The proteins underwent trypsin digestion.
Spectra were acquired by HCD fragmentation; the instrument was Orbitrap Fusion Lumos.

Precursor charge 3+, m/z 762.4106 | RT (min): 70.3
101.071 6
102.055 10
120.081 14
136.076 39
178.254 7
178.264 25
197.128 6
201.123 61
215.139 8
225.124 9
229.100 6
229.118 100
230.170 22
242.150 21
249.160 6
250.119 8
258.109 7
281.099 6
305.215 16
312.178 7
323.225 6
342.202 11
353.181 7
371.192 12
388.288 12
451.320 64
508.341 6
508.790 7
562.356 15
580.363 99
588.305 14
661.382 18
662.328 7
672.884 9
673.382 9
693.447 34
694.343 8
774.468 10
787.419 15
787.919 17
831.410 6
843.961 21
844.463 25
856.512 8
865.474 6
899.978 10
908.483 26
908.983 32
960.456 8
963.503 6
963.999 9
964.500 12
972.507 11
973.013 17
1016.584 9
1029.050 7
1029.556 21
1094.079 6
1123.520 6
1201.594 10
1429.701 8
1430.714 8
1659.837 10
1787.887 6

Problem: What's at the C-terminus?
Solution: K = lysine.

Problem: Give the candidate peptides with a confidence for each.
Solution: VELQELNDRFANYIEK[+304.2071] (0.99)

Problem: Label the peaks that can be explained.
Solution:
  229.12 b2+
  580.36 y2+
  451.32 y1+
  201.12 a2+
  136.08 immonium Y
  693.45 y3+
  908.98 y12++ M+1
  908.48 y12++
  844.46 y11++ M+1
  843.96 y11++
  242.15 int. LQ
  973.01 y13++ M+1
  787.92 y10++ M+1
  305.22 intact tag
  787.42 y10++
  562.36 y2-H2O+
  120.08 immonium F
  371.19 int. ELQ
  964.50 y13-NH3++ M+1
  972.51 y13++
  342.20 b3+
  102.06 immonium E
  673.38 y8++ M+1
  672.88 y8++
  964.00 y13-NH3++
  1430.71 b12+ M+1
  1429.70 b12+
  856.51 y4+
  258.11 int. QE
  353.18 int. ELQ-H2O
  1029.05 y14++
  101.07 immonium Q
  963.50 y13-H2O++

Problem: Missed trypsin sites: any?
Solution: Cleavage did not occur after R9; the total is 1.